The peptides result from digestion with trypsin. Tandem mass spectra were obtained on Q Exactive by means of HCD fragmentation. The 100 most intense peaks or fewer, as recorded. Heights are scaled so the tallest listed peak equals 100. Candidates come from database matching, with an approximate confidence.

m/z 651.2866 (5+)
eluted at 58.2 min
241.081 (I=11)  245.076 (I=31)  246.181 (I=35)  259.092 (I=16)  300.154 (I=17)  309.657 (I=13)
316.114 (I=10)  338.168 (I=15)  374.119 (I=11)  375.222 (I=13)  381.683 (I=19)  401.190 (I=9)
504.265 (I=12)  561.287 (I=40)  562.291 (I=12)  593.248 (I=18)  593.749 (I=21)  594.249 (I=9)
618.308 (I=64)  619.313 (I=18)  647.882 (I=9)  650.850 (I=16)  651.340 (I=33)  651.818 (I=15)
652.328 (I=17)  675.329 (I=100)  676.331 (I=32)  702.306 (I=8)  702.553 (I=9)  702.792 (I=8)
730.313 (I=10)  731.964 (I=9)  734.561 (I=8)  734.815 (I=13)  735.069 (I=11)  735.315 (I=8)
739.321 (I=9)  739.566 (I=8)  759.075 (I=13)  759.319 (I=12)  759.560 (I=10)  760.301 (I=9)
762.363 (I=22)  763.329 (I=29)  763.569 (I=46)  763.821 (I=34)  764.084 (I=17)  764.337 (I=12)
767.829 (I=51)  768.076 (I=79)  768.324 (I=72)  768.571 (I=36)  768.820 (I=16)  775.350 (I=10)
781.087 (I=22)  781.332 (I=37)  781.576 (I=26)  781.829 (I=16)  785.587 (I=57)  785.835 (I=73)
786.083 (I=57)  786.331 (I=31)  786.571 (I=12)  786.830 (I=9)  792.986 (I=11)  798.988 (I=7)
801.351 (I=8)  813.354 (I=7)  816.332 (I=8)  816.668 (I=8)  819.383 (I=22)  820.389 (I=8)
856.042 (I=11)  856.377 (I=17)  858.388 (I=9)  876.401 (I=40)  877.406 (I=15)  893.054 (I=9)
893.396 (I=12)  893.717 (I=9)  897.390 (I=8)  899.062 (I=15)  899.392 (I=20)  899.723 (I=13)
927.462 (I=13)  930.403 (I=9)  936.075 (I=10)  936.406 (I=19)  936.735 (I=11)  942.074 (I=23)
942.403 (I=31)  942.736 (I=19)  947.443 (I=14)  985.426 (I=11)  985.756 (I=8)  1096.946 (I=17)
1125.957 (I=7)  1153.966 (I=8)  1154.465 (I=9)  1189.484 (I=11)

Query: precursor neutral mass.
3251.397 Da. Working: subtract the proton mass 1.00728 from the m/z, then multiply by 5.

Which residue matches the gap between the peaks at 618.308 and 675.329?
Observed difference: 57.021. Matching residue: glycine (G). Residue mass: 57.021.

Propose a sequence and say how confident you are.
1. LADEEEEEEKKEEDSEKEEAGGSGGGEEVK (secure, 99%)

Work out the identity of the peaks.
241.081 internal EE-H2O, 245.076 internal DE, 246.181 y2, 259.092 internal EE, 300.154 b3, 309.657 y6(2+), 316.114 internal ADE, 338.168 y7(2+), 374.119 internal DEE, 375.222 y3, 381.683 y8(2+), 401.190 y9-H2O(2+), 504.265 y4, 561.287 y5, 562.291 y5 isotope, 593.248 b10-NH3(2+), 593.749 b10-NH3(2+) isotope, 594.249 b10-NH3(2+) 2nd isotope, 618.308 y6, 619.313 y6 isotope, 647.882 parent-NH3(5+), 675.329 y7, 676.331 y7 isotope, 730.313 b12(2+), 762.363 y8, 775.350 y16(2+), 785.835 b13-H2O(2+), 786.331 b13-H2O(2+) isotope, 786.830 b13-H2O(2+) 2nd isotope, 816.332 b7, 819.383 y9, 820.389 y9 isotope, 856.042 y24(3+), 856.377 y24(3+) isotope, 858.388 y10-H2O, 876.401 y10, 877.406 y10 isotope, 897.390 y18(2+), 899.062 y25(3+), 899.392 y25(3+) isotope, 899.723 y25(3+) 2nd isotope, 930.403 y11-NH3, 942.074 y26(3+), 942.403 y26(3+) isotope, 942.736 y26(3+) 2nd isotope, 947.443 y11

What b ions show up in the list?
b3, b7 and b12.

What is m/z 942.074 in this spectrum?
Ion y26(3+) is the peak at m/z 942.074: the last 26 residues (EEEEEKKEEDSEKEEAGGSGGGEEVK), charge 3+.